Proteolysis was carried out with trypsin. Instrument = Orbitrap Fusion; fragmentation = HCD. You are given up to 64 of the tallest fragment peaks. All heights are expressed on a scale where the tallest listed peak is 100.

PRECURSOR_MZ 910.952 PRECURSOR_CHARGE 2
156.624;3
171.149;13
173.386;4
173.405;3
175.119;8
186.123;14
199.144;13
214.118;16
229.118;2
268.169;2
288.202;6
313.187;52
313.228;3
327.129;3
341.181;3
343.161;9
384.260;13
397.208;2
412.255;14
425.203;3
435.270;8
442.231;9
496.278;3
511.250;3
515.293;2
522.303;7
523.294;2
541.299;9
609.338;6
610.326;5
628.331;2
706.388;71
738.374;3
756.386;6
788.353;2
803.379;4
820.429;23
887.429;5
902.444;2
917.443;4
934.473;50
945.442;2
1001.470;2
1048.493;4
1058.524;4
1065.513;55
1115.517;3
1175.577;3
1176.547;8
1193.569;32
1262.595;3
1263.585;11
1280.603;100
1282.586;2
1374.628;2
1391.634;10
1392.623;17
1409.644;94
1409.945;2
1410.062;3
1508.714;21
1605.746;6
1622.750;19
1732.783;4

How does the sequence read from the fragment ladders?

The precursor's neutral mass is 1819.889 Da, given m/z 910.952 and charge 2+.

y series (read from the C-terminus; start 19.018, water plus a proton):
y1 175.119: +156.101 = R
y2 288.202: +113.083 = L/I
y3 435.270: +147.068 = F
y4 522.303: +87.033 = S
y5 609.338: +87.035 = S
y6 706.388: +97.050 = P
y7 820.429: +114.041 = N
y8 934.473: +114.044 = N
y9 1065.513: +131.040 = M
y10 1193.569: +128.056 = Q
y11 1280.603: +87.034 = S
y12 1409.644: +129.041 = E
y13 1508.714: +99.070 = V
y14 1622.750: +114.036 = N
The whole peptide (MH+) lies 198.15 above the last y ion, matching perhaps V + V

b-ion ladder, read starting at the N-terminus, from a single proton (1.007):
b2 199.144: +198.137 = perhaps V + V
b3 313.187: +114.043 = N
b4 412.255: +99.068 = V
b5 541.299: +129.044 = E
b6 628.331: +87.032 = S
b7 756.386: +128.055 = Q
b8 887.429: +131.043 = M
b9 1001.470: +114.041 = N
b10 1115.517: +114.047 = N

These singly charged ions give only part of the sequence: <gap 198.137>NVESQMNNPSSFLR. Read L as L or I.

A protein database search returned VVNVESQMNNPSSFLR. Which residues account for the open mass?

VV accounts for the 198.137 gap (calc. 198.137).
Total: 1819.889 Da calculated, 1819.889 Da from the precursor.

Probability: 99%
Peak assignments: a2 171.149, y1 175.119, VN-CO internal 186.123, b2 199.144, VN internal 214.118, VE internal 229.118, y2 288.202, b3 313.187, NVE internal 343.161, a4 384.260, b4 412.255, y3 435.270, VNVE internal 442.231, y4 522.303, b5 541.299, y5 609.338, b6 628.331, y6 706.388, b7-H2O 738.374, b7 756.386, y7 820.429, b8 887.429, p-NH3 2+ 902.444, y8-NH3 917.443, y8 934.473, b9 1001.470, y9-NH3 1048.493, y9 1065.513, b10 1115.517, y10-NH3 1176.547, y10 1193.569, y11-H2O 1262.595, y11-NH3 1263.585, y11 1280.603, y12-H2O 1391.634, y12-NH3 1392.623, y12 1409.644, y13 1508.714, y14 1622.750